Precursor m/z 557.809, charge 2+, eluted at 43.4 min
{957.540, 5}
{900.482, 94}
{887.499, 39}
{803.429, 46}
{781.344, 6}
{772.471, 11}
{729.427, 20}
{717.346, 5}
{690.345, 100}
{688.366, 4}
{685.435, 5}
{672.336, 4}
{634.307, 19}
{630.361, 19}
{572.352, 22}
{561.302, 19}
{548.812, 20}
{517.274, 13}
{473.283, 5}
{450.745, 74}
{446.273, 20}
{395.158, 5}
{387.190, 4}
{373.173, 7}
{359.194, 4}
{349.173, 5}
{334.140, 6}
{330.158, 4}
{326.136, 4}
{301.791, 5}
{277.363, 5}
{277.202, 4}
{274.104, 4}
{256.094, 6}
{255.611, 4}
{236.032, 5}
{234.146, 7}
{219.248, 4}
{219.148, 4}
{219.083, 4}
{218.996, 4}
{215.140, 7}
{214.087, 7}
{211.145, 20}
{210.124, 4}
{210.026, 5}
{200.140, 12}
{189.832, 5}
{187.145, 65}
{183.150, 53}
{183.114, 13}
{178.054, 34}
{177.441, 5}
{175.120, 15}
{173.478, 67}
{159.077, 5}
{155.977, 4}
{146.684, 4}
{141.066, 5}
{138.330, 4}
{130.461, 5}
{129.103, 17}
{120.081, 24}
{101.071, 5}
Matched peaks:
  175.120 y1
  446.273 y4
  561.302 y5
  690.345 y6
  803.429 y7
  900.482 y8
  450.745 y8 2+
  215.140 b2
  672.336 y6-H2O
  187.145 a2
  183.150 internal LP-CO
  211.145 internal LP
Putative peptide: TLPIEDAVTR
Conf.: 99%
Formula: C48H83N13O17
Theoretical neutral mass: 1113.6030 Da
Matched intensity: 50%
Bond coverage: 6 of 9
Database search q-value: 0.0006
Stretches of unproven order: T1-L2, A7-T9
Likely also present: GTDIVLGEGVR (2+), giving b2 159.077, b3 274.104, b4 387.190, y5 517.274, y6 630.361, y7 729.427, y9 957.540

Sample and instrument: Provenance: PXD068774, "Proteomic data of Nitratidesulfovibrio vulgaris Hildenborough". Derived from Nitratidesulfovibrio vulgaris str. Hildenborough. Digestion protease: trypsin. Fragmentation by HCD; spectra measured on Orbitrap Fusion.